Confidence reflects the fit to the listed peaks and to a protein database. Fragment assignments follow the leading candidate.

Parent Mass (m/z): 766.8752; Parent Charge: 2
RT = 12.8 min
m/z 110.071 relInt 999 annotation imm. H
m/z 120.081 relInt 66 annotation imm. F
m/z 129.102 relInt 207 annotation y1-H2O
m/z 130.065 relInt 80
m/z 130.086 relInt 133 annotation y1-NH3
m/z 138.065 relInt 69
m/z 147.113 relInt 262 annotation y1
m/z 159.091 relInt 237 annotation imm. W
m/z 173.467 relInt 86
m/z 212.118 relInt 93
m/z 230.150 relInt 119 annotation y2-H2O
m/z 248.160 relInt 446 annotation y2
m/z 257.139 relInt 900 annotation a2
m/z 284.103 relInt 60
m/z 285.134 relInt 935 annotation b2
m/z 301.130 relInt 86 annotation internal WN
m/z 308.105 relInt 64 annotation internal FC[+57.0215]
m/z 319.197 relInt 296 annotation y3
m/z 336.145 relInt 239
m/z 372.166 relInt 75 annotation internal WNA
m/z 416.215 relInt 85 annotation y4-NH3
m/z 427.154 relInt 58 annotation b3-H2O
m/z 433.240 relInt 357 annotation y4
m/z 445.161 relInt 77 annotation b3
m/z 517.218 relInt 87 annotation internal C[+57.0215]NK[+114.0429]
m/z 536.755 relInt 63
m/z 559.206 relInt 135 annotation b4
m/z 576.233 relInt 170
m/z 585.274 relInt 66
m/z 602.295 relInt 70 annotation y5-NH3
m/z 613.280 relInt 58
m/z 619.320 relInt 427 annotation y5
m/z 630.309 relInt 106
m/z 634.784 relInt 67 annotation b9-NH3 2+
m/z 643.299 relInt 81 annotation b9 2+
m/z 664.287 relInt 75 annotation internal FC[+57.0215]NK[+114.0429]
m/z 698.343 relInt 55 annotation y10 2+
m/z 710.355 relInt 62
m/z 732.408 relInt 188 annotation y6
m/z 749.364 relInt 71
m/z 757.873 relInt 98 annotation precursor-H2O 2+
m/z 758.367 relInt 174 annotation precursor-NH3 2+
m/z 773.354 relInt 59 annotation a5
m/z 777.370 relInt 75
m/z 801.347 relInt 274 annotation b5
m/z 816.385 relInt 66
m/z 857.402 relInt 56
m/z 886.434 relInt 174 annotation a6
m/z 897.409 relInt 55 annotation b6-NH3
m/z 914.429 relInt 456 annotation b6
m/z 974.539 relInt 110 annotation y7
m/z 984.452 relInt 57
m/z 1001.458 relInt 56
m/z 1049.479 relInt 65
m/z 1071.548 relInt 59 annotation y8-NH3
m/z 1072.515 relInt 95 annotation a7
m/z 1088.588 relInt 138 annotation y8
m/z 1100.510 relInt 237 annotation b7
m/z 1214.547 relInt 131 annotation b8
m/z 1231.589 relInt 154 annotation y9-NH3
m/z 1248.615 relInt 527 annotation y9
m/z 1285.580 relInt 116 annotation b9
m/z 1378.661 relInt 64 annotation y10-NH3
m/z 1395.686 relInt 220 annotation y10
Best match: HFC[+57.0215]NK[+114.0429]LWNATK
Confidence in the match: very strong
Close rivals: nothing close
Explained intensity: 86%
Backbone bonds with an ion: 10 of 10
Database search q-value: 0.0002
Organism: Mus musculus
Order not shown by the fragments: none

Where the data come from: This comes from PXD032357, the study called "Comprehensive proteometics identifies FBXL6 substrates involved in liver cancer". The sample analysed here came from Mus musculus. Experimental condition: material: liver tissue; health: tumour-adjacent tissue. The digesting enzyme was trypsin. The fragmentation method was HCD, and the measurements were made on Orbitrap Fusion.